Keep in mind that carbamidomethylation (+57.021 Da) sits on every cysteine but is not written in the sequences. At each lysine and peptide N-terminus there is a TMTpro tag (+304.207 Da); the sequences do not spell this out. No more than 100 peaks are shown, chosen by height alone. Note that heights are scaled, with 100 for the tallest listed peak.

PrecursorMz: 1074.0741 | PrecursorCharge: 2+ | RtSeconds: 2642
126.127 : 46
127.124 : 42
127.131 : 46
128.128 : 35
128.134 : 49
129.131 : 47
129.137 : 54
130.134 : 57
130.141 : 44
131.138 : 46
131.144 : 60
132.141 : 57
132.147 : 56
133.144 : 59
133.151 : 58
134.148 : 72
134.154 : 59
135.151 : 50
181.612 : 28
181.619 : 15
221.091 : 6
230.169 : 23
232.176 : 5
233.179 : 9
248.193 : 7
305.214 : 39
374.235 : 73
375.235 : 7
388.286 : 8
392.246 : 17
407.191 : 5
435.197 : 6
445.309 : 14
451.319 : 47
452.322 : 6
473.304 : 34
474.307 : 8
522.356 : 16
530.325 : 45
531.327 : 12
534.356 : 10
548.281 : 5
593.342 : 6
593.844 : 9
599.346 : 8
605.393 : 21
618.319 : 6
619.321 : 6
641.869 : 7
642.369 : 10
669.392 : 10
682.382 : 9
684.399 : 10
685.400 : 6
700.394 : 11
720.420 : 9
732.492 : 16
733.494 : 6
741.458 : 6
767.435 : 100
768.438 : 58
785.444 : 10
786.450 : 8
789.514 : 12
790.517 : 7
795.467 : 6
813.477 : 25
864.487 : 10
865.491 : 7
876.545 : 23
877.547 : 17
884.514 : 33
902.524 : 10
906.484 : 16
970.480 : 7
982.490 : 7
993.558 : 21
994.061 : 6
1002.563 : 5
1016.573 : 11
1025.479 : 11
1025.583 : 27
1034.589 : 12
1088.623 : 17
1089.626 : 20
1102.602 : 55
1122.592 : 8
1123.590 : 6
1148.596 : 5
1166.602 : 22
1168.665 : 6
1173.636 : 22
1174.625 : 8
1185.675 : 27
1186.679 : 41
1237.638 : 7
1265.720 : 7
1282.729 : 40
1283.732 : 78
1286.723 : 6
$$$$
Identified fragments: [(451.319, "y1+ +K"), (522.356, "y2+ +A"), (732.492, "y4+ +PL"), (789.514, "y5+ +G"), (876.545, "y6+ +S"), (1088.623, "y8+ +PD"), (1185.675, "y9+ +P"), (593.342, "y9++"), (1282.729, "y10+ +P"), (641.869, "y10++"), (473.304, "b2+ +PA"), (530.325, "b3+ +G"), (684.399, "b5+ +PG"), (767.435, "b6-H3PO4+"), (864.487, "b7-H3PO4+"), (445.309, "a2+"), (407.191, "internal-PPPD"), (305.214, "cleaved tag"), (126.127, "reporter"), (127.124, "reporter"), (127.131, "reporter"), (128.128, "reporter"), (128.134, "reporter"), (129.131, "reporter"), (129.137, "reporter"), (130.134, "reporter"), (130.141, "reporter"), (131.138, "reporter"), (131.144, "reporter"), (132.141, "reporter"), (132.147, "reporter"), (133.144, "reporter"), (133.151, "reporter"), (134.148, "reporter"), (134.154, "reporter"), (135.151, "reporter"), (452.322, "y1+ isotope"), (474.307, "b2+ isotope"), (531.327, "b3+ isotope"), (642.369, "y10++ isotope"), (685.400, "b5+ isotope"), (733.494, "y4+ isotope"), (768.438, "b6-H3PO4+ isotope"), (790.517, "y5+ isotope"), (865.491, "b7-H3PO4+ isotope"), (877.547, "y6+ isotope"), (1089.626, "y8+ isotope")]
Candidates, best first:
* PAGPGT[Phospho]PPPDSGPLAK [near certain]
Chemical formula: C81[13C]14H154N19[15N]4O30P; Calculated monoisotopic mass: 2146.1321 Da; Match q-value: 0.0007; Protein match: eIF-2-alpha kinase GCN2 (EIF2AK4, Q9P2K8); Position in protein: 662-677; Precursor neutral mass: 2146.134 Da

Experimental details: Material from Homo sapiens was analysed. Recorded for this sample: strain: RPE1; material: cells; tmt mix: wild type and Cdh1 mutant, barasertib and untreated. Proteins were proteolysed with trypsin. Spectra from Orbitrap Eclipse, fragmentation method HCD.